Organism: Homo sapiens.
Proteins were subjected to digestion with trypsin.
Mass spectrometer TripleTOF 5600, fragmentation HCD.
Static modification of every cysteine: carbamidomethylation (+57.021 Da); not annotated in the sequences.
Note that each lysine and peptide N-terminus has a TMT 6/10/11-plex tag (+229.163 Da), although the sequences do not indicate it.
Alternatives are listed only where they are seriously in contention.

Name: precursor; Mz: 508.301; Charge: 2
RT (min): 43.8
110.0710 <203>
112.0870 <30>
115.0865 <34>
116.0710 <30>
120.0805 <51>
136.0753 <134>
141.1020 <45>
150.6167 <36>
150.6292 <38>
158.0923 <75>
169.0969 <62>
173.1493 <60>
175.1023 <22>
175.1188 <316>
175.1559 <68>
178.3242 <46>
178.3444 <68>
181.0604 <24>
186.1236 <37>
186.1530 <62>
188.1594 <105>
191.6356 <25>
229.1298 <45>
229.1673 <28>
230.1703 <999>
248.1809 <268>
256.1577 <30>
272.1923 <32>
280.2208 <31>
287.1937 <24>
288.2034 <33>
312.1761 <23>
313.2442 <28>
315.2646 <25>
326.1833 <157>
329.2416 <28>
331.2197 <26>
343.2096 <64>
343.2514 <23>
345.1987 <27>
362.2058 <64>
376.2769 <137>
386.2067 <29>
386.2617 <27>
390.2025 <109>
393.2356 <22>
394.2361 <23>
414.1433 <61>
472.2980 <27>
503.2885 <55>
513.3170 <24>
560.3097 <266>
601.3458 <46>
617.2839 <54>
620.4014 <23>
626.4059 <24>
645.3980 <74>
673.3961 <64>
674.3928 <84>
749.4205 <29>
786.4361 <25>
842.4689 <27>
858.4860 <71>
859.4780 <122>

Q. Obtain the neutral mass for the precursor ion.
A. (m/z − 1.00728) × 2 = 1014.587 Da.

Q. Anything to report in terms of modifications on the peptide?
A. No, there is none to report.

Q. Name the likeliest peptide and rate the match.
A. CLGIPAR
Confidence: 98%

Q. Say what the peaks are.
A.
| m/z | ion |
|---|---|
| 112.0870 | imm(R-NH3) |
| 158.0923 | y1-NH3 |
| 175.1188 | y1 |
| 229.1298 | y2-NH3 |
| 230.1703 | whole tag |
| 326.1833 | y3-NH3 |
| 343.2096 | y3 |
| 362.2058 | a1 |
| 390.2025 | b1 |
| 503.2885 | b2 |
| 513.3170 | y5 |
| 560.3097 | b3 |
| 626.4059 | y6 |
| 645.3980 | a4 |
| 673.3961 | b4 |